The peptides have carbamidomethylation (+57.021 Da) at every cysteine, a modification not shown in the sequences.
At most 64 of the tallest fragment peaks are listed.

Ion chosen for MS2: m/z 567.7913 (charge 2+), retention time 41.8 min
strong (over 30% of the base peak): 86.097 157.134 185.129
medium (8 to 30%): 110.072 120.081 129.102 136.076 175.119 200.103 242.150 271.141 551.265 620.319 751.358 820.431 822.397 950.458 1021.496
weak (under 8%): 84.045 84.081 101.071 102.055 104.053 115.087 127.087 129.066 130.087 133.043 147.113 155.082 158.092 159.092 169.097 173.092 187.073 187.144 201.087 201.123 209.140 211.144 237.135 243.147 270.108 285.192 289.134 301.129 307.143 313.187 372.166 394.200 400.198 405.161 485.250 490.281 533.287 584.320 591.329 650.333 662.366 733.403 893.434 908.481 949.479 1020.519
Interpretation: IAGAAMSGGLMR (confidence 99%)
PTMs: none; Calculated monoisotopic mass: 1133.5685 Da; Mass error: -0.4 ppm; Share of listed intensity explained: 62%; Backbone bonds with an ion: 8 of 11; Organism: Myxococcus xanthus; Precursor neutral mass: 1133.568 Da
Ions assigned: {"y(1)": 175.119, "y(5)": 533.287, "y(6)": 620.319, "y(7)": 751.358, "y(8)": 822.397, "y(9)": 893.434, "y(10)": 950.458, "y(11)": 1021.496, "b(2)": 185.129, "b(3)": 242.150, "b(4)": 313.187, "y(1)-NH3": 158.092, "y(2)-NH3": 289.134, "a(2)": 157.134, "a(4)": 285.192, "internal AG-CO": 101.071, "internal AG": 129.066, "internal AGA": 200.103, "internal AGAA": 271.141, "Imm-L/I": 86.097, "Imm-M": 104.053}

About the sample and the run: The sample under study is from Myxococcus xanthus DK 1622. Sample conditions: strain: DK1622 derivative. Proteolysis: trypsin. MS instrument: Q Exactive.